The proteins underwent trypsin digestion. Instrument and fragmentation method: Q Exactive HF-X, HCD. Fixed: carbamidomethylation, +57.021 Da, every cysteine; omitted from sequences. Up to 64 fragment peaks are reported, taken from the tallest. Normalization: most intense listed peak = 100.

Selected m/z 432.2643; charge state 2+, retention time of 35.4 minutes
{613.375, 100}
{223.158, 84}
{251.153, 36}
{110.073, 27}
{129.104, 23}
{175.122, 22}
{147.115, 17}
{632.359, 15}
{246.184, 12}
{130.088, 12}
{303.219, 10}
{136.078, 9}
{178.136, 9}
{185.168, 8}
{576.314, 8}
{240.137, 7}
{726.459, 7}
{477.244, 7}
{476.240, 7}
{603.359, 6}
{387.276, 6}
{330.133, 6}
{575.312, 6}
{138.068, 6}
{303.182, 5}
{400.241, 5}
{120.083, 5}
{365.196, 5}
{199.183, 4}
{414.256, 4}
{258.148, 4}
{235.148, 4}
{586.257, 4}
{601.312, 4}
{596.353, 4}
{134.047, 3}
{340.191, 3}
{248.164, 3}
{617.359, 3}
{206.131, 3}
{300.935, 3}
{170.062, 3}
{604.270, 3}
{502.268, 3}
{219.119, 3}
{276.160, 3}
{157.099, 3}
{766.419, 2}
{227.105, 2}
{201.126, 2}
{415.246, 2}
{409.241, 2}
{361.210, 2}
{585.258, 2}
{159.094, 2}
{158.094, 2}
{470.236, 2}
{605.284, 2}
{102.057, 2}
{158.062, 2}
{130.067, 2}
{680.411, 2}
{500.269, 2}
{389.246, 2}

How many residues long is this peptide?
Its length is 7 residues.

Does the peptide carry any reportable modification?
No.

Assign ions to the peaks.
175.122: y1 +R | 387.276: y3 +LV | 613.375: y5 +PE | 726.459: y6 +I | 251.153: b2 +HI | 158.094: y1-NH3 | 596.353: y5-NH3 | 223.158: a2 | 227.105: int PE | 340.191: int IPE | 102.057: immonium E | 110.073: immonium H

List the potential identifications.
{"HIPELVR": 0.85}

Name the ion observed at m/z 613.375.
The signal at m/z 613.375 corresponds to y5, namely the last 5 residues (PELVR), charge 1+.

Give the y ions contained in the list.
y1, y3, y5 and y6.

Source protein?
UDP-N-acetylglucosamine 1-carboxyvinyltransferase (murA, A0AAW8RAK4, Carnobacterium divergens), residues 335 to 341 (shared; other genes: 1).